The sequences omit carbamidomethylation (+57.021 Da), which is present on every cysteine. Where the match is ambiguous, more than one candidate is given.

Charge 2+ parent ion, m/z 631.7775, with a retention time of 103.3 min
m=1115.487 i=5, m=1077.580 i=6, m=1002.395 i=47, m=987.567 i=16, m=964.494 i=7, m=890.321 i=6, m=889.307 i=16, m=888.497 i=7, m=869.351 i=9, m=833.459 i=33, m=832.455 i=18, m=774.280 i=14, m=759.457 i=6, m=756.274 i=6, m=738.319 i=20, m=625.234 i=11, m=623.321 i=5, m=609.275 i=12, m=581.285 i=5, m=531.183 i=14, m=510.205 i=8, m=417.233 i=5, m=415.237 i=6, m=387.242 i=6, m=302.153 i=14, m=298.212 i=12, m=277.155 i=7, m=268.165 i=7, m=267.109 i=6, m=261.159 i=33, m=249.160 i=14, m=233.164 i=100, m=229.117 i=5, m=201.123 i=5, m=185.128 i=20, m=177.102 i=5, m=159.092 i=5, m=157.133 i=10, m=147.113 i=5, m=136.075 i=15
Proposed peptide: FILDGWHEMD
Reliability: very strong, 99%
Lower-ranked matches: n/a
Chemical formula: C58H79N13O17S | Precursor error: -2.6 ppm | Share of listed intensity explained: 48% | Peptide ends: one end was not made by the enzyme
Assigned peaks: 159.092 -> W immonium; 201.123 -> int(LD-CO); 229.117 -> int(LD); 233.164 -> a2; 261.159 -> b2; 267.109 -> int(HE); 510.205 -> int(GWHE); 531.183 -> y4; 756.274 -> y6-H2O; 774.280 -> y6; 889.307 -> y7; 1002.395 -> y8; 1115.487 -> y9

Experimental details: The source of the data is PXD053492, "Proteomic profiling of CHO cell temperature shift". Species of origin: Cricetulus griseus. Experimental condition: strain: CHO-K1 (monoclonal antibody producing); material: cells; medium: SFM-II; treatment: 37 °C (no shift). Peptides were generated by digestion with trypsin. Instrument = Orbitrap Eclipse; fragmentation = HCD.